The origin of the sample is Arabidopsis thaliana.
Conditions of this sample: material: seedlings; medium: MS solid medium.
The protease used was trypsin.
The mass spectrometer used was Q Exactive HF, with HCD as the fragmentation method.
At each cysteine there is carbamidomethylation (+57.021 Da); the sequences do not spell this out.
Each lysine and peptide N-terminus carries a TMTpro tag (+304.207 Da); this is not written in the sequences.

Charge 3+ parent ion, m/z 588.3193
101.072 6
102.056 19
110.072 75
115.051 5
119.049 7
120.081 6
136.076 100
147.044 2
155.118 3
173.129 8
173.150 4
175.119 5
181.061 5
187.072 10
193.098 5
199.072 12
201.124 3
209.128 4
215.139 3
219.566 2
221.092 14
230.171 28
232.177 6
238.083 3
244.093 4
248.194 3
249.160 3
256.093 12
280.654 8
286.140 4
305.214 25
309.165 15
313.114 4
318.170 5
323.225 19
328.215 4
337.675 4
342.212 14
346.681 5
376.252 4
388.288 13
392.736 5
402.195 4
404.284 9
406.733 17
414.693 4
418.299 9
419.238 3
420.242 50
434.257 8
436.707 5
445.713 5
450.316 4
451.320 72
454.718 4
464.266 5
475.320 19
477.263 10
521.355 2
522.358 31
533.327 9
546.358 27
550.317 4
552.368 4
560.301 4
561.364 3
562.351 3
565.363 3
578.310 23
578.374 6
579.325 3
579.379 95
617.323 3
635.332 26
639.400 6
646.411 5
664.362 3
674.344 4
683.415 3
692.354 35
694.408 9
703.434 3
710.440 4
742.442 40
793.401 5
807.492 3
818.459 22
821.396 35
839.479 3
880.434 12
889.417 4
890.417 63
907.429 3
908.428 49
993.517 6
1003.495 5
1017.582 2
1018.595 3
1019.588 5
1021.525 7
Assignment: N[+0.9840]GTGGESIYGAK [99%]
Molecular formula: C64[13C]14H125N15[15N]4O26
Matched intensity: 59%
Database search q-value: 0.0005
Measured neutral mass: 1761.936 Da
Order taken from the database: none
Fragment assignments: 136.076 [imm Y] | 579.379 [y3] | 451.320 [y1] | 890.417 [b7-H2O] | 420.242 [b1] | 908.428 [b7] | 742.442 [y4] | 821.396 [b6] | 692.354 [b5] | 522.358 [y2] | 635.332 [b4] | 305.214 [tag ion] | 578.310 [b3] | 102.056 [imm E] | 221.092 [YG internal] | 880.434 [a7] | 187.072 [GE internal] | 477.263 [b2] | 173.129 [SI-CO internal] | 793.401 [a6] | 193.098 [YG-CO internal] | 115.051 [GG internal] | 1003.495 [b8-H2O] | 244.093 [GGE internal] | 560.301 [b3-H2O] | 550.317 [a3] | 674.344 [b5-H2O] | 617.323 [b4-H2O] | 562.351 [y3-NH3] | 561.364 [y3-H2O] | 664.362 [a5] | 201.124 [SI internal]